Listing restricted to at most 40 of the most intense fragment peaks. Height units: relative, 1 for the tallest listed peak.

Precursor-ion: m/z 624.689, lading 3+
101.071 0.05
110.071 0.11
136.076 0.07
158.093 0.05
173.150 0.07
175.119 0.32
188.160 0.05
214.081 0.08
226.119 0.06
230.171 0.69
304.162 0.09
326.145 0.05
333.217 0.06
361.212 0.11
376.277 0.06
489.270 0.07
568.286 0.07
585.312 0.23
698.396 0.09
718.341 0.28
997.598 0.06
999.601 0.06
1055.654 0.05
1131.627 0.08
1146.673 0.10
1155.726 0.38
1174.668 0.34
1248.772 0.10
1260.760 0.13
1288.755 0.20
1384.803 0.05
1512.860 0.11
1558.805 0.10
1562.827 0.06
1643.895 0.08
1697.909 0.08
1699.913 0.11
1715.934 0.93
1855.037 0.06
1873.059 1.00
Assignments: y1 +R 175.119; y5 585.312; y6 +L 698.396; y7 +K(tmt) 1055.654; b1 +(tmt)-M 361.212; b2 +Q 489.270; b4 +ND 718.341; b6 +VK(tmt) 1174.668; b8 +LP 1384.803; b9 +Q 1512.860; y1-NH3 158.093; y5-NH3 568.286; a1 333.217; a6 1146.673; Imm-Q 101.071; cleaved tag 230.171
Putative IDs:
#1 (tmt)-MQNDVK(tmt)LPQGQR, near certain, 99%
Modifications: a TMT 6/10/11-plex tag on the N-terminus and a TMT 6/10/11-plex tag on K6 | Theoretical neutral mass: 1871.0453 Da | Backbone bonds with an ion: 9 of 11 | Protein: Mitochondrial dicarboxylate carrier (SLC25A10, Q9UBX3) | Position in protein: 127-138 | Organism: Homo sapiens | Order not fixed by the main ion series: N3-D4, G10-Q11

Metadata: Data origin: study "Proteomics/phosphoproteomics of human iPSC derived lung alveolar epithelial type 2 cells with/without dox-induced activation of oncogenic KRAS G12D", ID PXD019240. Sample species: Homo sapiens. Conditions of this sample: strain: iPSC line with NKX2-1 GFP and SFTPC tdTomato reporters; material: iPSC-derived alveolar epithelial type 2 cells; genotype: doxycycline-inducible KRAS G12D in AAVS1; extract: whole proteome; tmt mix: doxycycline vs vehicle. The protease used was trypsin. MS instrument: Q Exactive HF-X. The peak lists were processed by MaxQuant, which moves fragments of known charge to their 1+ m/z.